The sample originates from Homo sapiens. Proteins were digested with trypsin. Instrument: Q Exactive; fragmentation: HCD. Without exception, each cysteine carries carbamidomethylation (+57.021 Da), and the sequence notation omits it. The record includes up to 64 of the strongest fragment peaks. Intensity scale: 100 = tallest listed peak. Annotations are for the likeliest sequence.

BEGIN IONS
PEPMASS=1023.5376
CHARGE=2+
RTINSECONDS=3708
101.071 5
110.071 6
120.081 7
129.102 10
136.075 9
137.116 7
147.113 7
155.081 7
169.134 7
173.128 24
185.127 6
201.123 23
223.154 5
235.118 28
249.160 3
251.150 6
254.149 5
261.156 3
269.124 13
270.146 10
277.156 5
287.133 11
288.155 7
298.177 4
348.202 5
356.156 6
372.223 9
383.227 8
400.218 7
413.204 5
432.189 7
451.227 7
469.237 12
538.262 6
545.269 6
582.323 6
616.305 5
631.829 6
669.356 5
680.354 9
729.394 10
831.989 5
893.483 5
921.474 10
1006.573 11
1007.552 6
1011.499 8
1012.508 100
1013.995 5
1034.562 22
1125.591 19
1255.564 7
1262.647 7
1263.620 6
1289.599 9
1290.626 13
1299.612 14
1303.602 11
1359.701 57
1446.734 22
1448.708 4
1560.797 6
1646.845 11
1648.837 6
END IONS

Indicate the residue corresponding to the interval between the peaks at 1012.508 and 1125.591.
They sit 113.083 apart, and that matches leucine or isoleucine (L/I) (residue mass 113.084).

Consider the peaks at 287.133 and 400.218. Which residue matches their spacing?
It works out to 113.085, which fits leucine or isoleucine (L/I) (residue mass 113.084).

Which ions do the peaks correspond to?
* 185.127 = y1
* 432.189 = y3
* 545.269 = y4
* 616.305 = y5
* 729.394 = y6
* 1012.508 = y9
* 1125.591 = y10
* 1262.647 = y11
* 631.829 = y11++
* 1359.701 = y12
* 680.354 = y12++
* 1446.734 = y13
* 1646.845 = y15
* 287.133 = b4
* 400.218 = b5
* 921.474 = b10
* 1034.562 = b11
* 254.149 = y2-H2O
* 269.124 = b4-H2O
* 469.237 = b6-H2O
* 582.323 = b7-H2O
* 669.356 = b8-H2O
* 101.071 = a2
* 372.223 = a5
* 893.483 = a10
* 155.081 = internal-PG
* 173.128 = internal-IS-CO
* 201.123 = internal-IS
* 223.154 = internal-HL-CO
* 235.118 = internal-PH
* 251.150 = internal-HL
* 270.146 = internal-SLS-H2O
* 288.155 = internal-SLS
* 298.177 = internal-LSP
* 348.202 = internal-PHL
* 110.071 = Imm-H

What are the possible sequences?
1) GATGISLSPHLPGELAICSR(+10) (very strong)

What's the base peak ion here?
Peak at m/z 1012.508, assigned y9: the last 9 residues (PGELAICSR), charge 1+.

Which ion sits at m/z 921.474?
The peak at m/z 921.474 belongs to b10, i.e. the first 10 residues (GATGISLSPH), charge 1+.